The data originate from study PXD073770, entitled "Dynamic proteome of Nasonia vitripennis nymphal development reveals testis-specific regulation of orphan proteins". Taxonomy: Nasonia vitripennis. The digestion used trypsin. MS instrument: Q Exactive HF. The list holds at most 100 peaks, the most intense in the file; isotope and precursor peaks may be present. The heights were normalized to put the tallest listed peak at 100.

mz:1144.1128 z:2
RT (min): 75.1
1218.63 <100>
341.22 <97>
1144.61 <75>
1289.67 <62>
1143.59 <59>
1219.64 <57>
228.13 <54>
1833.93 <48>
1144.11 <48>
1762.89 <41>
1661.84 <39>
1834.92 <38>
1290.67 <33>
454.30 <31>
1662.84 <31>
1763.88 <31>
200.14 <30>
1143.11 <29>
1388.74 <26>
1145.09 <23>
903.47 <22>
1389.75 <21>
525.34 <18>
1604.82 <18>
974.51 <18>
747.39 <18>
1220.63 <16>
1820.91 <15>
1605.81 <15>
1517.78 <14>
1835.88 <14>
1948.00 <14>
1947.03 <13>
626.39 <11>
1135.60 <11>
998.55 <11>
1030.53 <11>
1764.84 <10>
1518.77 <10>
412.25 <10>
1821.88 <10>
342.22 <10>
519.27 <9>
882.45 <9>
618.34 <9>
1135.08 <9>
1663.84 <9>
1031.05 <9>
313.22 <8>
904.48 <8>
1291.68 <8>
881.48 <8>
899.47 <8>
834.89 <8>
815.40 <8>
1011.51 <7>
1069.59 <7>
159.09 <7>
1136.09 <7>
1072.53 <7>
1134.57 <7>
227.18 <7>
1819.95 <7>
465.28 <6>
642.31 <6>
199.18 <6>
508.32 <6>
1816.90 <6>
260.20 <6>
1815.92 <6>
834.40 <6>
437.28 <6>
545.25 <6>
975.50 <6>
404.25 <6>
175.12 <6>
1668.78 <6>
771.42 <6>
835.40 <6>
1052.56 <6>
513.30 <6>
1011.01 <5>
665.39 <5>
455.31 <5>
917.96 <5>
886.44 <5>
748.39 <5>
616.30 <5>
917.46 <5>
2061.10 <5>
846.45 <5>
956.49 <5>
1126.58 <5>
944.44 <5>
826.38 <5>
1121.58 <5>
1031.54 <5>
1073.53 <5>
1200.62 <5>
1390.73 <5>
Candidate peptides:
#1 NILIATGSEVAPFAGVEVDEKK, 0.99
Molecular formula: C102H167N25O34 | Calculated monoisotopic mass: 2286.2107 Da | Bonds covered: 18 of 21 | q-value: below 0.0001 | Precursor neutral mass: 2286.211 Da | Stretches of unproven order: N1-I2, E20-K22
Peak labels: 404.25 y3 +EKK, 519.27 y4 +D, 618.34 y5 +V, 747.39 y6 +E, 846.45 y7 +V, 903.47 y8 +G, 974.51 y9 +A, 1121.58 y10 +F, 1218.63 y11 +P, 1289.67 y12 +A, 1388.74 y13 +V, 1517.78 y14 +E, 1604.82 y15 +S, 1661.84 y16 +G, 1762.89 y17 +T, 1833.93 y18 +A, 917.46 y18 2+, 1947.03 y19 +I, 1030.53 y20 2+ +L, 228.13 b2 +NI, 341.22 b3 +L, 454.30 b4 +I, 525.34 b5 +A, 626.39 b6 +T, 899.47 b9 +GSE, 998.55 b10 +V, 1069.59 b11 +A, 886.44 y8-NH3, 956.49 y9-H2O, 1200.62 y11-H2O, 1815.92 y18-H2O, 1816.90 y18-NH3, 437.28 b4-NH3, 508.32 b5-NH3, 665.39 b7-H2O, 881.48 b9-H2O, 882.45 b9-NH3, 1052.56 b11-NH3, 200.14 a2, 313.22 a3, 1135.60 prec-NH3 2+, 1144.11 prec 2+, 199.18 internal-IL-CO, 227.18 internal-IL, 342.22 b3 isotope, 455.31 b4 isotope, 748.39 y6 isotope, 904.48 y8 isotope, 917.96 y18 2+ isotope, 1136.09 prec-NH3 2+ isotope, 1144.61 prec 2+ isotope, 1219.64 y11 isotope, 1220.63 y11 2nd isotope, 1290.67 y12 isotope, 1291.68 y12 2nd isotope, 1389.75 y13 isotope, 1605.81 y15 isotope, 1662.84 y16 isotope, 1663.84 y16 2nd isotope, 1763.88 y17 isotope, 1834.92 y18 isotope